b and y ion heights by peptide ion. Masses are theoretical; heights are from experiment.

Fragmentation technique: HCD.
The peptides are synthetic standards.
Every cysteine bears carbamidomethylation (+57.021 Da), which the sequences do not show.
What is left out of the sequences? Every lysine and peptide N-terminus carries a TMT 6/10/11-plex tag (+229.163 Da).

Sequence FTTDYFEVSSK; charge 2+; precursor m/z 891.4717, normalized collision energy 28
1405.705 = 17% <y10>
1319.636 = 5% <b9>
1304.657 = 10% <y9>
1232.604 = 16% <b8>
1203.609 = 9% <y8>
1133.535 = 21% <b7>
1088.583 = 53% <y7>
1004.493 = 12% <b6>
925.519 = 22% <y6>
857.424 = 22% <b5>
778.451 = 20% <y5>
694.361 = 100% <b4>
649.408 = 30% <y4>
579.334 = 13% <b3>
550.340 = 46% <y3>
478.286 = 22% <b2>
463.308 = 22% <y2>
377.239 = 43% <b1>
376.276 = 21% <y1>

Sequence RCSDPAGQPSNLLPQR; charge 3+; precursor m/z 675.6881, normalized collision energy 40
1277.696 = 21% <y12>
1180.643 = 2% <y11>
1109.606 = 5% <y10>
1101.531 = 6% <b8>
1052.585 = 1% <y9>
973.472 = 8% <b7>
924.526 = 37% <y8>
916.451 = 3% <b6>
827.473 = 15% <y7>
756.875 = 1% <b12^2>
748.361 = 31% <b4>
740.441 = 9% <y6>
700.333 = 7% <b11^2>
643.311 = 2% <b10^2>
633.334 = 2% <b3>
626.398 = 6% <y5>
551.269 = 11% <b8^2>
513.314 = 9% <y4>
487.240 = 6% <b7^2>
462.767 = 1% <y8^2>
458.729 = 5% <b6^2>
423.210 = 6% <b5^2>
400.230 = 20% <y3>
386.271 = 2% <b1>
374.684 = 100% <b4^2>
317.171 = 4% <b3^2>
303.178 = 8% <y2>
273.655 = 2% <b2^2>
193.639 = 1% <b1^2>
175.119 = 12% <y1>

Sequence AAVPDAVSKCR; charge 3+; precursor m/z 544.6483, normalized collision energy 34
1161.625 = 1% <y8>
754.430 = 3% <b6>
729.413 = 2% <b10^2>
683.393 = 15% <b5>
666.369 = 2% <y10^2>
649.398 = 1% <b9^2>
630.850 = 1% <y9^2>
581.316 = 6% <y8^2>
475.276 = 100% <y6^2>
471.313 = 14% <b3>
439.758 = 1% <y5^2>
390.223 = 1% <y4^2>
372.244 = 6% <b2>
301.207 = 4% <b1>
175.119 = 4% <y1>